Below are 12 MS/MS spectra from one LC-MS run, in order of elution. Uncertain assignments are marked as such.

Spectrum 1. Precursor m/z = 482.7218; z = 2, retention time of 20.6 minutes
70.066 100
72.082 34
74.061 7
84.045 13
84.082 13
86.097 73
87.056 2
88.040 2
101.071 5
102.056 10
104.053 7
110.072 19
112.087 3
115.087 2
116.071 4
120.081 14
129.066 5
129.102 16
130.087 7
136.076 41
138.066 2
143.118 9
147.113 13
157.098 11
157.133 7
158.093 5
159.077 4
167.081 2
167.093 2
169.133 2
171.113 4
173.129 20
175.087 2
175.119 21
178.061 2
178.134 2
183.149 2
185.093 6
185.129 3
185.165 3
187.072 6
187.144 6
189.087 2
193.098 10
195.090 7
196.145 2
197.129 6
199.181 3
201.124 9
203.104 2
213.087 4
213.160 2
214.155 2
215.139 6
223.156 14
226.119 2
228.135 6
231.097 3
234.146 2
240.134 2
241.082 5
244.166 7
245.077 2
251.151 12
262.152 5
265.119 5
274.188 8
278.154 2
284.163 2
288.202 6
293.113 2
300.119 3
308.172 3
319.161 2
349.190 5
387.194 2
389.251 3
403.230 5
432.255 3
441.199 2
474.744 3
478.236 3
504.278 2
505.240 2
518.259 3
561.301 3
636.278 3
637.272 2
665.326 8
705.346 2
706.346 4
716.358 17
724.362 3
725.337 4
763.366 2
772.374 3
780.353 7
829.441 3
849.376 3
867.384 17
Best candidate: PSDFDEVR 98%
Fragment matches: 175.12 y1; 274.19 y2; 403.23 y3; 518.26 y4; 665.33 y5; 780.35 y6; 867.38 y7; 185.09 b2; 300.12 b3; 158.09 y1-NH3; 849.38 y7-H2O; 167.08 b2-H2O; 157.10 a2; 70.07 imm. P; 72.08 imm. V; 84.05 imm. E-H2O; 88.04 imm. D; 102.06 imm. E; 112.09 imm. R-NH3; 120.08 imm. F

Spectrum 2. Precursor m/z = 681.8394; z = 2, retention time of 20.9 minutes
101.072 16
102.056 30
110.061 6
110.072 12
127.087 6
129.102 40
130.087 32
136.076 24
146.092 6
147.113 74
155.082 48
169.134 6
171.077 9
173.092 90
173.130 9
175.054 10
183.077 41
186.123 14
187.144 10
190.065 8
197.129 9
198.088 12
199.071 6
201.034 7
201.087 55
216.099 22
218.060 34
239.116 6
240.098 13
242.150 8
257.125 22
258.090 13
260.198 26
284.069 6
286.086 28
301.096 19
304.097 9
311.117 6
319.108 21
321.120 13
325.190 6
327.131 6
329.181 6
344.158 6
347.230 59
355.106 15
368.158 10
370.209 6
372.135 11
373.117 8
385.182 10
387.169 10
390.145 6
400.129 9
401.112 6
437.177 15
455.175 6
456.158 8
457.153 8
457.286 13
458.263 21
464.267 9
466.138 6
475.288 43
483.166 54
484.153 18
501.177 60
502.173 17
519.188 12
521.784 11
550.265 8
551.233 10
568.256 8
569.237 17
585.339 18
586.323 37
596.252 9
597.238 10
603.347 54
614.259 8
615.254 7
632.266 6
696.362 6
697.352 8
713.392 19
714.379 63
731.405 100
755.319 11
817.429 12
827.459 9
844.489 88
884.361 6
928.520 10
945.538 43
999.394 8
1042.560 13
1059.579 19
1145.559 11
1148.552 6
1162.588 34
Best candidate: EACNTLQQQSLK 99%
Fragment matches: 147.11 y1; 260.20 y2; 347.23 y3; 475.29 y4; 603.35 y5; 731.41 y6; 844.49 y7; 945.54 y8; 1059.58 y9; 1162.59 y10; 201.09 b2; 304.10 b3; 519.19 b5; 632.27 b6; 129.10 y1-H2O; 130.09 y1-NH3; 458.26 y4-NH3; 585.34 y5-H2O; 586.32 y5-NH3; 713.39 y6-H2O; 714.38 y6-NH3; 827.46 y7-NH3; 928.52 y8-NH3; 464.27 y8-H2O^2; 1042.56 y9-NH3; 521.78 y9-NH3^2; 1145.56 y10-NH3; 183.08 b2-H2O; 286.09 b3-H2O; 400.13 b4-H2O; 401.11 b4-NH3; 501.18 b5-H2O; 614.26 b6-H2O; 102.06 a1; 173.09 a2; 175.05 AC internal; 190.07 CN-CO internal; 198.09 NT-H2O internal; 216.10 NT internal; 218.06 CN internal; 242.15 LQ internal; 257.13 QQ internal; 301.10 CNT-H2O internal; 319.11 CNT internal; 329.18 NTL internal; 344.16 QQS internal; 370.21 LQQ internal; 385.18 QQQ internal; 390.15 ACNT internal; 101.07 imm. Q

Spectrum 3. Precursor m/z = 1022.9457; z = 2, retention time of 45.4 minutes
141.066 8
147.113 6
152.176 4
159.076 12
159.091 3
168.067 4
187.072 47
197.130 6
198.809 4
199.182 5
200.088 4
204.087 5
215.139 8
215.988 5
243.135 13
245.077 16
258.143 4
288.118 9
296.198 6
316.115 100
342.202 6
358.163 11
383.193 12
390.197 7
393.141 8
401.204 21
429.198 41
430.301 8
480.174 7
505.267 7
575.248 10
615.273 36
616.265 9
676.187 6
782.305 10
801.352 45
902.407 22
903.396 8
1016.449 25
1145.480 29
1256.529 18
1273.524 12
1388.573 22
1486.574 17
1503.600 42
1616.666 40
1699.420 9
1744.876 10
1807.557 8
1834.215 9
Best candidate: ADEILDDQENTWN(-nh3)GANEK 65% / ADEILDDQENTWNGAN(-nh3)EK 5% / none of these 30%
These differ only in where the modification sits.
Fragment matches, taking the likeliest candidate: 147.11 y1; 390.20 y3; 615.27 y6; 801.35 y7; 902.41 y8; 1016.45 y9; 1145.48 y10; 1388.57 y12; 1503.60 y13; 1616.67 y14; 187.07 b2; 316.12 b3; 429.20 b4; 258.14 y2-H2O; 1256.53 y11-NH3; 1486.57 y13-NH3; 159.08 a2; 288.12 a3; 401.20 a4; 215.14 EI-CO internal; 243.14 EI internal; 245.08 DE internal; 342.20 ILD internal; 358.16 DEI internal; 159.09 imm. W

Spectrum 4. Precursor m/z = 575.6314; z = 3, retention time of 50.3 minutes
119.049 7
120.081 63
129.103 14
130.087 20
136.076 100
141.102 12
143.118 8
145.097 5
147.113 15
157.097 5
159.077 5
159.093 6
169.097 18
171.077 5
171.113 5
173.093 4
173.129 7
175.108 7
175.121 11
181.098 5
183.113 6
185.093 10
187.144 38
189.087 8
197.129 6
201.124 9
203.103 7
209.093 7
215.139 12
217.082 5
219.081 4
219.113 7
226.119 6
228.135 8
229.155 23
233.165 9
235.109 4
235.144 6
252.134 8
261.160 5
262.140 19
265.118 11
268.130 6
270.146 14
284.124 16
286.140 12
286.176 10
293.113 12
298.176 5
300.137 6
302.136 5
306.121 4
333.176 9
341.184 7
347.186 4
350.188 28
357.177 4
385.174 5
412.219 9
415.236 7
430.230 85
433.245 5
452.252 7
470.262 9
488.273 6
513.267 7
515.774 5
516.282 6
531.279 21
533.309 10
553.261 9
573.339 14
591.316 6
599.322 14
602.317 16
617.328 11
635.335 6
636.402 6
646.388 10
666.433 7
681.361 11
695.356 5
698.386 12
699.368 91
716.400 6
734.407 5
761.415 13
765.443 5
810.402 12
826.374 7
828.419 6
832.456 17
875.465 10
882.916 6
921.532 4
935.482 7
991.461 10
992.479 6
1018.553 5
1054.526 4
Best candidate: TTTLAFVYEPATPADK 99%
Fragment matches: 147.11 y1; 262.14 y2; 333.18 y3; 430.23 y4; 531.28 y5; 602.32 y6; 699.37 y7; 350.19 y7^2; 828.42 y8; 203.10 b2; 488.27 b5; 635.34 b6; 734.41 b7; 129.10 y1-H2O; 130.09 y1-NH3; 412.22 y4-H2O; 513.27 y5-H2O; 681.36 y7-H2O; 341.18 y7-H2O^2; 810.40 y8-H2O; 185.09 b2-H2O; 286.14 b3-H2O; 470.26 b5-H2O; 617.33 b6-H2O; 716.40 b7-H2O; 175.11 a2; 141.10 PA-CO internal; 145.10 AT-CO internal; 169.10 PA internal; 173.09 AT internal; 187.14 TL-CO internal; 197.13 TL-H2O internal; 215.14 TL internal; 219.11 AF internal; 252.13 PAT-H2O internal; 265.12 YE-CO internal; 270.15 PAT internal; 284.12 PAD internal; 286.18 TLA internal; 293.11 YE internal; 385.17 TPAD internal; 433.25 TLAF internal; 553.26 PATPAD internal; 120.08 imm. F; 136.08 imm. Y

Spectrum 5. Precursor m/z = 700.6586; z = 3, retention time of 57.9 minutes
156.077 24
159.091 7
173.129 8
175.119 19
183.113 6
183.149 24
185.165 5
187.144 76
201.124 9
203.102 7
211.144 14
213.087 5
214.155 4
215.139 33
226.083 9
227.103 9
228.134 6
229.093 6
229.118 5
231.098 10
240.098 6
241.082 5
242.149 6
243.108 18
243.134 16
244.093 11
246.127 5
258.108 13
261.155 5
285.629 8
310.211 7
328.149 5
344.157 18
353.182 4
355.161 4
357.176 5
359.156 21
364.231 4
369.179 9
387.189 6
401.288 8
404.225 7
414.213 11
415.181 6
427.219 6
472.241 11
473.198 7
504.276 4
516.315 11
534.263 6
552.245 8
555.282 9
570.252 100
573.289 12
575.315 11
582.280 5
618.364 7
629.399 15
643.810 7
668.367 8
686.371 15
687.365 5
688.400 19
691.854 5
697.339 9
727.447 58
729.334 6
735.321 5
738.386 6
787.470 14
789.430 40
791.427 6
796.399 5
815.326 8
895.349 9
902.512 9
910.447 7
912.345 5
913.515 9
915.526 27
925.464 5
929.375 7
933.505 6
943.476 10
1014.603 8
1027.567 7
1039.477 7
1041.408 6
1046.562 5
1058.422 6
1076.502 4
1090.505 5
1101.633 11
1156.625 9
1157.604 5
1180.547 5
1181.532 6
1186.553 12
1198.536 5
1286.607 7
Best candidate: TITEQIQEVENNMPETSH 99%
Fragment matches: 156.08 y1; 243.11 y2; 344.16 y3; 473.20 y4; 570.25 y5; 285.63 y5^2; 815.33 y7; 929.38 y8; 1058.42 y9; 215.14 b2; 573.29 b5; 686.37 b6; 943.48 b8; 552.25 y5-H2O; 912.35 y8-NH3; 1041.41 y9-NH3; 427.22 b4-H2O; 555.28 b5-H2O; 668.37 b6-H2O; 925.46 b8-H2O; 187.14 a2; 328.15 PET internal; 357.18 QEV internal; 359.16 TEQ internal; 415.18 PETS internal; 472.24 ITEQ internal

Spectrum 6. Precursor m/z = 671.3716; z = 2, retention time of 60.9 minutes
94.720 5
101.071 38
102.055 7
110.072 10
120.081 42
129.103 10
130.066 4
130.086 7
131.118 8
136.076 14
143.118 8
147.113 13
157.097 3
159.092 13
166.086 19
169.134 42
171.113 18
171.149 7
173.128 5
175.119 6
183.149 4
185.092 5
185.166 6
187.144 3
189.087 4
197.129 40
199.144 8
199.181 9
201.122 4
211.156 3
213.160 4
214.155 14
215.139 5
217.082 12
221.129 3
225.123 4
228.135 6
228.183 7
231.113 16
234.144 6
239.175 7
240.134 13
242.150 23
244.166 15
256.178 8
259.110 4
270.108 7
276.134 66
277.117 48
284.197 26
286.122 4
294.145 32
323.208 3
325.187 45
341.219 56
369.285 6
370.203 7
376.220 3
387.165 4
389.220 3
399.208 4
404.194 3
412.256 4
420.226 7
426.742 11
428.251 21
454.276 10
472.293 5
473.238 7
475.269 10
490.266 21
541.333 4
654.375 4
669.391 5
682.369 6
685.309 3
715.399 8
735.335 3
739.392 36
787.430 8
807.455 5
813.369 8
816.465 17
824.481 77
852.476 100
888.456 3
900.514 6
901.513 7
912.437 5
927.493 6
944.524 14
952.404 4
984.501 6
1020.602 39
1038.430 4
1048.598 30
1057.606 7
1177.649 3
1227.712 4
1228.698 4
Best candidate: RVPTPMGLPVQF 99%
Fragment matches: 166.09 y1; 294.15 y2; 490.27 y4; 256.18 b2; 454.28 b4; 682.37 b6; 739.39 b7; 370.20 b7^2; 852.48 b8; 426.74 b8^2; 475.27 b9^2; 1048.60 b10; 276.13 y2-H2O; 277.12 y2-NH3; 473.24 y4-NH3; 228.18 a2; 654.38 a6; 824.48 a8; 1020.60 a10; 286.12 PMG internal; 325.19 PVQ internal; 399.21 PMGL internal; 101.07 imm. Q; 120.08 imm. F

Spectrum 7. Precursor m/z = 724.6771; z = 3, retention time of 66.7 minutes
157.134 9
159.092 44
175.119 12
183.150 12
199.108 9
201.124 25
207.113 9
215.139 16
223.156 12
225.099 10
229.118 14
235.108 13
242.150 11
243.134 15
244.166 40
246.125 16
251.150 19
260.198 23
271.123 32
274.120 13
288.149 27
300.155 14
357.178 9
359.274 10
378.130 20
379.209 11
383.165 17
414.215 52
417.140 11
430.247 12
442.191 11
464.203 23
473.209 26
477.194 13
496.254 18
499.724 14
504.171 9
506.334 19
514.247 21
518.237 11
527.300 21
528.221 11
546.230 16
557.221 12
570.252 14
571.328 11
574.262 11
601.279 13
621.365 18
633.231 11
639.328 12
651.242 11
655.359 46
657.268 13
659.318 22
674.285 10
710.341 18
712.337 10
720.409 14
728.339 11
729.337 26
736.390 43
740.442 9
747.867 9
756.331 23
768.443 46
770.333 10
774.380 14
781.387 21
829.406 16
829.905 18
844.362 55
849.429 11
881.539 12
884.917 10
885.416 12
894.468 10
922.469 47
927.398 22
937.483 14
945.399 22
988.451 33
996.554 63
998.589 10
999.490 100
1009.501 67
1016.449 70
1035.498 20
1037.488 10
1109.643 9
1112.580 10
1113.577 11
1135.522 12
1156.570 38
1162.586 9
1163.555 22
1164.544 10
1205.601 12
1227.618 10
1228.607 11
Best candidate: MRPESQDTAFSWDDFVLK 99%
Fragment matches: 260.20 y2; 506.33 y4; 621.37 y5; 736.39 y6; 922.47 y7; 1009.50 y8; 1156.57 y9; 1227.62 y10; 288.15 b2; 514.25 b4; 601.28 b5; 729.34 b6; 844.36 b7; 473.21 b8^2; 1016.45 b9; 496.25 y8-H2O^2; 271.12 b2-NH3; 927.40 b8-H2O; 464.20 b8-H2O^2; 499.72 b9-H2O^2; 988.45 a9; 378.13 DDF internal; 417.14 WDD internal; 442.19 PESQ internal; 504.17 SWDD internal; 557.22 PESQD internal; 159.09 imm. W

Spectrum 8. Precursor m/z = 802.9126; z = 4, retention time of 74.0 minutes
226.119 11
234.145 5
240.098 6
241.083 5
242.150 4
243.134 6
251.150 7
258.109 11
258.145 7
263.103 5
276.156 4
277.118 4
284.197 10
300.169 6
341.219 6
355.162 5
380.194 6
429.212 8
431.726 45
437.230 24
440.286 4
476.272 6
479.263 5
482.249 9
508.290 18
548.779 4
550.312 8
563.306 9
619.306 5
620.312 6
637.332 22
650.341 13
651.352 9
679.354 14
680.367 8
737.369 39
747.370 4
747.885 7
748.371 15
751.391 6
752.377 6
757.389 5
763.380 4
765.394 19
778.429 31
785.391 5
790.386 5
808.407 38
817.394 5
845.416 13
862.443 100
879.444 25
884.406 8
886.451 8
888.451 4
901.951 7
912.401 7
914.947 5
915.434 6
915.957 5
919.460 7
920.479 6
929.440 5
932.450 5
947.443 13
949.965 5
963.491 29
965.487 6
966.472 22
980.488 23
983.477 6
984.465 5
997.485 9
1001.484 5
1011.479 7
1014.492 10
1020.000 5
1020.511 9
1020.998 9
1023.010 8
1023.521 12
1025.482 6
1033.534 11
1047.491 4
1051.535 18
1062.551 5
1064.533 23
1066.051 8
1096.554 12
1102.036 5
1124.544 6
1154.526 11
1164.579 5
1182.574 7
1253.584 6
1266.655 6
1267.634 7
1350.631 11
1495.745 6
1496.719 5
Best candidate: LWHLEVPSTSC(cam)LHELELTVTPQEGIYR selected as M+1 99%
Fragment matches: 508.29 y4; 637.33 y5; 765.39 y6; 862.44 y7; 431.73 y7^2; 963.49 y8; 482.25 y8^2; 1062.55 y9; 300.17 b2; 437.23 b3; 550.31 b4; 679.35 b5; 778.43 b6; 845.42 b14^2; 901.95 b15^2; 966.47 b16^2; 1023.01 b17^2; 620.31 y5-NH3; 747.37 y6-H2O; 748.37 y6-NH3; 751.39 y13-NH3^2; 1020.51 y17-H2O^2; 1021.00 y17-NH3^2; 1064.53 b18-H2O^2; 1164.58 b20-H2O^2; 226.12 PQ internal; 240.10 QE-H2O internal; 243.13 LE internal; 251.15 HL internal; 258.11 QE internal; 355.16 PQE internal; 380.19 HLE internal; 479.26 HLEV internal; 1023.52 b17^2 13C

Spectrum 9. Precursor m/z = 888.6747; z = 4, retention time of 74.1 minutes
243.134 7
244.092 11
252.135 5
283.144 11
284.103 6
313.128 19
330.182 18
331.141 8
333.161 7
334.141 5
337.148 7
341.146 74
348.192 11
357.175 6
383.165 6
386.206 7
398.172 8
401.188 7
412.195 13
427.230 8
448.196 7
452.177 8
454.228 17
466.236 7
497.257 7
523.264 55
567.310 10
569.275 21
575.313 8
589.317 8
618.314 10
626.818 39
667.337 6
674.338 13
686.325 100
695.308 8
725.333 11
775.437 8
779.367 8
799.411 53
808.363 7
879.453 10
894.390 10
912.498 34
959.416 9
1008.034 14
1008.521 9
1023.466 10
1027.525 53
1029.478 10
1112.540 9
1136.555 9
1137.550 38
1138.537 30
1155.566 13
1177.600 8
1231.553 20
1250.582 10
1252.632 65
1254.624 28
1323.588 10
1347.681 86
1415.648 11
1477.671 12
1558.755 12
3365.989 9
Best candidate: ISFYMTSFGEEGNHVGSAAALEPQDLIYGQYR selected as M+1 85% / none of these 15%
Fragment matches: 466.24 y3; 523.26 y4; 686.33 y5; 799.41 y6; 912.50 y7; 1027.53 y8; 1155.57 y9; 1252.63 y10; 626.82 y10^2; 348.19 b3; 1137.55 y9-H2O; 1138.54 y9-NH3; 618.31 y10-NH3^2; 1250.58 y23-NH3^2; 330.18 b3-H2O; 725.33 b6-H2O; 959.42 b8-H2O; 243.13 LE internal; 244.09 QD internal; 334.14 FGE internal; 341.15 PQD internal; 357.18 QDL internal; 398.17 SFY internal; 454.23 PQDL internal; 567.31 PQDLI internal

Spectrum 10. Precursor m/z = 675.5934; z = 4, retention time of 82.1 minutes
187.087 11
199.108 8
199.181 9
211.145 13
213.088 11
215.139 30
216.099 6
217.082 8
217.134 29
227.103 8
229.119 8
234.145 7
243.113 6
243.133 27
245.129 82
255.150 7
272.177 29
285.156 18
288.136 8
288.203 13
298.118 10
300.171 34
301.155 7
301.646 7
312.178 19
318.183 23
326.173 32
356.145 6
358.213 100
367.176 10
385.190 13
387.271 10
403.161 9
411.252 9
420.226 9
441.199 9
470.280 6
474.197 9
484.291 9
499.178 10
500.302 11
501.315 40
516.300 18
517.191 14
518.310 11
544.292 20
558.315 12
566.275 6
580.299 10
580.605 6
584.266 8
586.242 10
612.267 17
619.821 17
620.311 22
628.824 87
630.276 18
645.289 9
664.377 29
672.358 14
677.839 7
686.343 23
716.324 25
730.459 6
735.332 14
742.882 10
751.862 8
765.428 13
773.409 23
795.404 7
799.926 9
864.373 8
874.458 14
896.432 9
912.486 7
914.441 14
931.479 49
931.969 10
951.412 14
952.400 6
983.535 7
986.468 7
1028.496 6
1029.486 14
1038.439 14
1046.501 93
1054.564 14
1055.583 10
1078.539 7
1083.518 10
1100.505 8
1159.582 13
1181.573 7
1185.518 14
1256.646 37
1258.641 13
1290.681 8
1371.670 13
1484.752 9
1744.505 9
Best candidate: IEWTDAPTWIIDPIDGTTNFVHR selected as M+2 99%
Fragment matches: 312.18 y2; 411.25 y3; 558.32 y4; 672.36 y5; 773.41 y6; 874.46 y7; 931.48 y8; 1046.50 y9; 1159.58 y10; 580.30 y10^2; 1256.65 y11; 628.82 y11^2; 1371.67 y12; 686.34 y12^2; 1484.75 y13; 742.88 y13^2; 243.13 b2; 645.29 b5; 716.32 b6; 914.44 b8; 1100.51 b9; 1028.50 y9-H2O; 1029.49 y9-NH3; 619.82 y11-H2O^2; 620.31 y11-NH3^2; 215.14 a2; 326.17 IDP internal; 367.18 PTW-H2O internal; 385.19 PTW internal; 403.16 WTD internal; 441.20 DPID internal; 474.20 WTDA internal

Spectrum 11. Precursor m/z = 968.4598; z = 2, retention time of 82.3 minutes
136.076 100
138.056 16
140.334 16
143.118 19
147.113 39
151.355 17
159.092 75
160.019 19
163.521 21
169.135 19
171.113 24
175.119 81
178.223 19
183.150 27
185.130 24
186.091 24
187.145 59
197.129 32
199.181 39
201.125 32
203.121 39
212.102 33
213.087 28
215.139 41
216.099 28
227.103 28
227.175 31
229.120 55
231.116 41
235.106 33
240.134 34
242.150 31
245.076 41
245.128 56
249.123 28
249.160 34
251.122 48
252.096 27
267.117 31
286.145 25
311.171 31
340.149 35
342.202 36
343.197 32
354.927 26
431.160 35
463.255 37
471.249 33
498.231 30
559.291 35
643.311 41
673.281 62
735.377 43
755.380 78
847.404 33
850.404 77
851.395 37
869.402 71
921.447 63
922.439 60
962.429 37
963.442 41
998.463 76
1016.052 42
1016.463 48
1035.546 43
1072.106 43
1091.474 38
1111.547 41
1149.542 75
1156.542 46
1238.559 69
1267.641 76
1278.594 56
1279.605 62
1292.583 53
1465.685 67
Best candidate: LLDEWEDLADQFDAVR selected as M+1 99%
Fragment matches: 175.12 y1; 735.38 y6; 850.40 y7; 921.45 y8; 1149.54 y10; 1278.59 y11; 227.18 b2; 342.20 b3; 471.25 b4; 199.18 a2; 159.09 imm. W; 1279.61 y11 13C

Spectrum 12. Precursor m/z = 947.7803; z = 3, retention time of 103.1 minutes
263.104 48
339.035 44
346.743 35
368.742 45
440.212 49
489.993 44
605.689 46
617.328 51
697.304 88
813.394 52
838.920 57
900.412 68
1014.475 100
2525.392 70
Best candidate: FDTPGGLDDIFDAFTTLNSVNDFYR selected as M+1 60% / none of these 40%
Fragment matches: 813.39 y6; 900.41 y7; 1014.48 y8; 263.10 b2; 697.30 y5-NH3; 440.21 PGGLD internal

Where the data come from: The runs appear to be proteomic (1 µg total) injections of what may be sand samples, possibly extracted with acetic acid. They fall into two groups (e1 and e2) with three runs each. Cleavage enzyme: trypsin. Fragmentation was carried out by HCD.